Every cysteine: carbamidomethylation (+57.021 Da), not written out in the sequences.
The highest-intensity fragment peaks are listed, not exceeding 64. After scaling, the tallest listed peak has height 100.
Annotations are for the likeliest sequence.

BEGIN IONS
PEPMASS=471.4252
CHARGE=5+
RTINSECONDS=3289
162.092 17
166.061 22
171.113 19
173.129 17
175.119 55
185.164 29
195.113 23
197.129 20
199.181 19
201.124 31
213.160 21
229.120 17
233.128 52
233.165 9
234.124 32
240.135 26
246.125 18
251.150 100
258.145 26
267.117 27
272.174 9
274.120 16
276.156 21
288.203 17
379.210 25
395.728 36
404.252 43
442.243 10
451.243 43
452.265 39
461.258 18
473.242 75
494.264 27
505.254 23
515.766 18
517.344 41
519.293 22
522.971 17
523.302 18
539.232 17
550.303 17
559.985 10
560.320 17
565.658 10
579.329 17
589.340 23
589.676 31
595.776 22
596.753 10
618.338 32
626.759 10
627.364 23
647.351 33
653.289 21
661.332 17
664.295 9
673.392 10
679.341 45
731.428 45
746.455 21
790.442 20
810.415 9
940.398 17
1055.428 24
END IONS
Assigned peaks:
251.150 b2
258.145 y2-H2O
276.156 y2
379.210 b3
395.728 y6++
404.252 y3
451.243 y7-H2O++
515.766 y8-H2O++
595.776 b9++
653.289 b10++
790.442 y6
Rank 1: LHQFFRDMDDEESWIKEK (highly likely)
Mods: none | Bonds covered: 7 of 17 | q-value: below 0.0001

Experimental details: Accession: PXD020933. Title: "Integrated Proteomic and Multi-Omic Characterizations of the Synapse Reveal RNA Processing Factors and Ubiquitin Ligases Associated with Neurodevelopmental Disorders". The study covers Homo sapiens and Mus musculus. Recorded for this sample: strain: hiPSC-derived induced neurons; material: induced neurons; time: 3 weeks; extract: postsynaptic density fraction. For digestion, trypsin was used. Setup: Q Exactive, HCD.